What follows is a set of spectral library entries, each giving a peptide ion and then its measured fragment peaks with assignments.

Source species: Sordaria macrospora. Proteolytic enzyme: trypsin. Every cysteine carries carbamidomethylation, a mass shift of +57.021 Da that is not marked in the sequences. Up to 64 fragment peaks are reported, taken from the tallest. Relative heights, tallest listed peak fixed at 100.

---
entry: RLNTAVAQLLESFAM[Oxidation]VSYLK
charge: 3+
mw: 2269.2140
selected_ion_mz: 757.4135
x: [171.112,198.501,199.180,200.103,207.112,209.116,215.140,219.079,227.174,243.134,247.108,260.197,299.175,313.188,328.196,356.219,359.031,363.715,417.173,423.260,427.745,484.285,510.294,556.318,609.355,627.391,655.389,663.733,692.393,698.422,715.313,726.429,763.430,792.418,826.479,827.426,854.483,910.506,939.573,967.566,974.509,997.525,1052.647,1061.531,1080.665,1108.564,1126.566,1172.562,1190.580,1191.558,1209.689,1239.640,1278.709,1296.696,1303.645,1443.782]
ab: [2,4,3,18,3,2,3,2,3,8,2,8,2,2,2,2,2,7,2,14,2,8,19,20,8,3,65,2,3,2,2,25,11,2,8,25,100,8,18,67,18,15,3,37,15,2,18,5,34,3,6,10,8,4,17,2]
assignment: ["int. AV",null,"int. LL-CO","int. AQ",null,null,"int. LE-CO","int. AM[Oxidation]","int. LL","int. LE","int. M[Oxidation]V","y2",null,"int. AQL","b6++","int. LLE",null,"b7++",null,"y3","b8++","b9++","y4","b5","y5","a6","b6",null,"y6-CH4SO",null,null,"b7","y7-CH4SO",null,null,"y7","b8","y8-CH4SO","a9","b9","y8",null,null,"y9","b10",null,null,"y10-H2O","y10",null,"b11",null,"b12-H2O",null,"y11","b13"]
How sure: 99%

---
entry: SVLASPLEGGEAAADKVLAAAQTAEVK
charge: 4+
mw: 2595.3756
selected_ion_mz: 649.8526
x: [183.147,185.129,187.071,187.108,211.144,226.119,244.130,246.181,255.171,256.131,272.161,300.119,300.192,302.133,340.186,357.212,371.227,376.278,440.249,446.259,447.256,458.260,485.268,527.314,547.309,556.307,583.272,598.351,654.303,657.353,658.338,669.382,675.369,707.905,714.051,725.351,740.431,741.340,746.405,778.924,779.435,783.445,799.399,817.445,842.532,843.463,855.457,882.516,888.481,900.978,910.408,912.465,930.500,964.995,965.503,972.447,973.468,1001.566,1002.557,1021.521,1040.528,1086.547,1100.625,1799.945]
ab: [40,26,9,100,22,15,17,34,8,7,16,8,54,7,33,12,16,7,20,43,17,21,8,9,67,11,20,26,10,11,27,24,55,7,11,9,12,7,82,11,8,12,12,82,8,7,10,11,79,8,9,7,10,10,35,9,12,71,32,9,8,11,45,64]
assignment: [null,"int. LA","int. EG","b2","int. PL",null,"int. DK","y2",null,"int. ASP","int. LAS",null,"b3","int. TAE","int. PLE","y3-H2O","b4",null,"b5-H2O","y4",null,"b5",null,null,"y5",null,"int. PLEGGE",null,null,"y6-H2O","y6-NH3",null,"y6","y14++",null,null,null,null,"y7","y16++","b8-H2O",null,null,"y8",null,"y17++",null,null,"y9",null,null,null,null,"y20++",null,null,null,"y10",null,null,"b11",null,"y11","y19"]
How sure: 99%

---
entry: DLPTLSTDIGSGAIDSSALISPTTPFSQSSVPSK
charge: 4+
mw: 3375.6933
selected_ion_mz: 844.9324
x: [234.139,282.145,294.180,331.197,343.124,351.165,359.193,361.136,369.176,387.186,409.208,427.219,430.264,460.219,474.219,500.750,501.235,517.297,522.292,540.302,587.305,597.289,604.330,615.301,616.292,627.332,674.335,697.333,710.376,715.345,728.379,732.390,733.347,785.391,802.389,816.377,819.419,825.392,859.408,911.444,917.422,929.455,938.476,956.488,966.487,982.487,1000.491,1014.493,1032.484,1063.541,1101.525,1113.575,1119.520,1146.578,1164.589,1210.592,1228.615,1265.657,1344.662,1362.691,1431.685,1449.727,1562.816,1563.786]
ab: [5,12,5,66,5,5,5,4,6,4,9,6,5,4,10,4,7,4,15,7,6,5,9,17,4,4,4,4,6,16,12,4,5,6,6,4,20,4,4,14,5,7,4,14,11,5,16,6,5,100,7,4,6,4,20,7,16,5,4,53,5,52,5,4]
assignment: [null,null,null,"y3",null,null,"int. SSAL","int. DSSA",null,"int. TDIG","b4-H2O","b4","y4","int. PFSQ",null,null,null,"y5","b5-H2O","b5","y6-NH3",null,"y6","int. PTLSTD",null,"b6",null,null,"b7-H2O",null,"b7","y7",null,null,"y8-NH3",null,"y8","b8-H2O",null,null,null,null,"b9-H2O","b9","y9",null,null,null,null,"y10",null,null,null,"y11-H2O","y11","b13-H2O","b13",null,null,"y13",null,"y14","y15",null]
How sure: 99%

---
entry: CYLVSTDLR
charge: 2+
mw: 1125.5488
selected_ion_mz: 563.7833
x: [86.097,116.017,133.043,136.076,161.038,175.119,185.166,188.071,205.097,233.093,249.161,251.084,271.176,278.096,279.080,288.203,296.106,306.091,307.075,324.101,409.188,419.173,420.161,437.185,504.278,573.297,591.310,672.368,690.379,785.454,803.463,966.531]
ab: [8,1,12,5,3,8,4,1,8,8,2,5,2,4,10,64,100,3,3,51,4,2,1,35,3,1,50,1,59,1,73,7]
assignment: ["imm L/I",null,"a1","imm Y",null,"y1",null,null,null,null,null,null,"y2-NH3",null,null,"y2","a2","b2-H2O",null,"b2","a3","b3-H2O",null,"b3","y4","y5-H2O","y5","y6-H2O","y6","y7-H2O","y7","y8"]
How sure: 99%

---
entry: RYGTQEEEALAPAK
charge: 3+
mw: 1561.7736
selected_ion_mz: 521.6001
x: [129.066,129.102,130.050,130.087,136.076,141.102,147.113,157.135,169.097,185.129,195.077,201.087,213.086,218.150,231.098,240.135,241.082,258.109,259.092,296.161,297.192,301.822,312.118,314.171,315.202,320.172,350.656,352.113,368.227,370.125,377.193,386.239,425.203,434.216,450.247,460.229,477.257,478.241,495.267,499.324,562.270,570.360,578.304,588.289,606.297,681.392,690.321,699.406,707.343,718.313,735.341,810.433,819.353,828.443,836.385,847.354,864.384,957.487,965.427,976.391,993.422,1036.452,1064.467,1065.455]
ab: [4,12,4,4,2,5,17,4,9,5,2,4,3,9,4,2,25,2,10,3,6,12,2,2,100,6,2,7,2,5,7,49,2,6,6,22,6,27,15,23,2,36,12,2,50,7,2,28,18,6,51,2,2,14,7,4,23,6,2,2,18,3,14,5]
assignment: [null,"y1-H2O",null,"y1-NH3","imm Y","int. AP-CO","y1","int. AL-CO","int. AP","int. AL",null,"int. EA",null,"y2","int. EE-CO","int. APA","int. EE-H2O","int. QE","int. EE","int. EAL-H2O","y3-H2O",null,null,"int. EAL","y3","b2",null,null,"y4-H2O",null,"b3","y4",null,null,"a4","b4-H2O",null,"b4",null,"y5",null,"y6","a5","b5-H2O","b5","y7-H2O",null,"y7","a6","b6-NH3","b6","y8-H2O",null,"y8","a7","b7-NH3","b7","y9","a8","b8-NH3","b8",null,"b9",null]
How sure: 99%

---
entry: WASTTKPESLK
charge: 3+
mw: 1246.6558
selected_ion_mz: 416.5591
x: [113.070,116.071,126.450,129.102,130.065,130.086,131.082,144.081,147.113,158.097,159.077,159.091,160.076,161.092,170.060,171.077,175.108,185.107,187.086,189.087,197.093,199.108,212.140,213.102,227.103,230.128,230.150,241.097,242.114,258.124,260.197,263.154,282.123,285.155,287.165,296.124,310.118,314.133,328.129,343.162,347.229,381.213,399.224,401.738,409.209,411.163,427.219,429.180,443.257,452.260,476.270,494.205,512.214,522.289,531.298,537.300,555.315,573.323,701.417,802.469,803.458,903.503,990.547,1230.635]
ab: [2,1,1,75,17,18,2,2,22,10,4,65,1,3,76,1,2,3,1,4,2,2,2,11,6,14,10,14,4,6,3,28,4,4,15,2,6,11,2,3,14,1,2,2,7,4,6,2,2,7,6,3,5,2,19,2,10,100,14,16,2,7,24,23]
assignment: [null,null,null,"y1-H2O",null,"y1-NH3","int. AS-CO",null,"y1",null,"int. AS","imm W",null,"int. ST-CO",null,"int. ST-H2O",null,null,null,"int. ST",null,"int. PE-CO","int. TK-H2O",null,"int. PE","a2","int. TK",null,null,"b2","y2",null,null,null,"y5++","int. PES-H2O",null,"int. PES",null,null,"y3",null,null,"y7++",null,null,"int. PESL",null,"y8-H2O++","y8++","y4",null,null,"y10-H2O++","y10++",null,"y5-H2O","y5","y6","y7",null,null,"y9",null]
How sure: 99%